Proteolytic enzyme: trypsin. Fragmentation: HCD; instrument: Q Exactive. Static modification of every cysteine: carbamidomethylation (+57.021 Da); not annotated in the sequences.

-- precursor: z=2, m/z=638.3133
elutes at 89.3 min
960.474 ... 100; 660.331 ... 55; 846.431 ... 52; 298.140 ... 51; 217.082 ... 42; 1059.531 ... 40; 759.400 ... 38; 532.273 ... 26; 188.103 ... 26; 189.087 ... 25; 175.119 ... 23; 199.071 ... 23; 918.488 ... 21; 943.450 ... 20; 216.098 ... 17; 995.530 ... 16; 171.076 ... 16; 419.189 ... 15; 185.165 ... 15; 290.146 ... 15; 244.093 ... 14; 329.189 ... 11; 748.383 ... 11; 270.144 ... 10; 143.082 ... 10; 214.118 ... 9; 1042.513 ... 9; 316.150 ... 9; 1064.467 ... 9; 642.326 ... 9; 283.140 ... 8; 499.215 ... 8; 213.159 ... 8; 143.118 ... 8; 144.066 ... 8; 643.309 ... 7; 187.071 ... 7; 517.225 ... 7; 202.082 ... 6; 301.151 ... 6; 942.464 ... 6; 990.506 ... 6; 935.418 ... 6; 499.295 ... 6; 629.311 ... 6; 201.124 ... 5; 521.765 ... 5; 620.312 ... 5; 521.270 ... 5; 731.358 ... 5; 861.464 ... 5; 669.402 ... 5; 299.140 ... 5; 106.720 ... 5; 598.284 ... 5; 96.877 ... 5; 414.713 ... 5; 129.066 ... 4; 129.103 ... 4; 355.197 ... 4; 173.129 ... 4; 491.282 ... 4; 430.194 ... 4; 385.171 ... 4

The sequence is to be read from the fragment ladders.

The 2+ precursor at m/z 638.3133 corresponds to a neutral mass of 1274.612 Da.

y ladder as read from the C-terminus, with water plus a proton (19.018) as the base:
y1 175.119: +156.101 = R
y2 290.146: +115.027 = D
y3 419.189: +129.043 = E
y4 532.273: +113.084 = L/I
y5 660.331: +128.058 = Q
y6 759.400: +99.069 = V
y7 846.431: +87.031 = S
y8 960.474: +114.043 = N
Gap from the last y ion to MH+: 315.15 = a gap of unknown composition

b series, N-terminal residue first, counted from a proton (1.007):
b2 217.082: +216.075 = a gap (could be D + T, or E + S, in either order)
b3 316.150: +99.068 = V
b4 430.194: +114.044 = N
b5 517.225: +87.031 = S

The steps fix <216.075>VNSVQLEDR, where a mass stands for residues that they leave open. Each L may be isoleucine.

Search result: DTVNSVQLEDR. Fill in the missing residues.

- DT: calculated 216.075, observed 216.075
Whole peptide: calculated 1274.610 Da, measured 1274.612.

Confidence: 0.99
Fragment ions: y1+ at 175.119, y2+ at 290.146, y3+ at 419.189, y4+ at 532.273, y5+ at 660.331, y6+ at 759.400, y7+ at 846.431, y8+ at 960.474, b2+ at 217.082, b3+ at 316.150, b4+ at 430.194, b5+ at 517.225, y5-H2O+ at 642.326, y5-NH3+ at 643.309, y7-H2O++ at 414.713, y8-H2O+ at 942.464, y8-NH3+ at 943.450, y9-NH3+ at 1042.513, y9-H2O++ at 521.270, y9-NH3++ at 521.765, b2-H2O+ at 199.071, b3-H2O+ at 298.140, b5-H2O+ at 499.215, b6-H2O+ at 598.284, a2+ at 189.087, precursor-H2O++ at 629.311, internal TV-CO at 173.129, internal TV at 201.124, internal NS at 202.082, internal VN at 214.118, internal VNS-H2O at 283.140, internal VNS at 301.151